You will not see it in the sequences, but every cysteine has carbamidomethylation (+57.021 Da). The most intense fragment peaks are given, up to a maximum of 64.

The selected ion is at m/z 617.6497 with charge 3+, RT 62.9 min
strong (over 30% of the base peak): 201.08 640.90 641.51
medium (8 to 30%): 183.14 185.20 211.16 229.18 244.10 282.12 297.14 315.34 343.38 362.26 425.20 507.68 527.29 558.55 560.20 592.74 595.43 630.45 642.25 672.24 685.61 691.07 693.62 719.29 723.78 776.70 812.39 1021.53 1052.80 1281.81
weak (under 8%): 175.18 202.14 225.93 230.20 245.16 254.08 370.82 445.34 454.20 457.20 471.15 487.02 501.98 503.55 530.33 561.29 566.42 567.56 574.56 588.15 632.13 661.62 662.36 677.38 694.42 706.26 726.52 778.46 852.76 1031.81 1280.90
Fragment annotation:
y1 +R: 175.18
y3 +SY: 425.20
y5 +GL: 595.43
y6 2+ +K: 362.26
y9 +SEI: 1052.80
y10 2+ +M: 592.74
y11 +P: 1280.90
y11 2+: 640.90
y13 2+ +GV: 719.29
y14 2+ +D: 776.70
y15 2+ +A: 812.39
b2 +EV: 229.18
b2-H2O: 211.16
b3-H2O: 282.12
b5-H2O: 454.20
a2: 201.08
Assignment: EVADGVPMSEIKGLSYR
Estimated probability: 99%
Molecular formula: C80H131N21O27S | Monoisotopic mass: 1849.9244 Da | Precursor error: +1.5 ppm | Precursor neutral mass: 1849.927 Da | Stretches of unproven order: E1-V2, G5-V6, S9-I11, G13-L14, S15-Y16

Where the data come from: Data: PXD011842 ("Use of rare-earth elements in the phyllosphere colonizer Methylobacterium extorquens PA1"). Source organism: Methylorubrum extorquens PA1. Cells lysed in 8 M urea by sonication, reduced with TCEP, alkylated with iodoacetamide, trypsin-digested, C18-desalted; nanoLC on a 50 cm EASY-Spray C18 column, Orbitrap Fusion DDA top-speed with HCD and ion-trap MS2. Protease for the digest: trypsin. Acquisition: HCD on Orbitrap Fusion. Fragment m/z values are accurate only to about 0.5.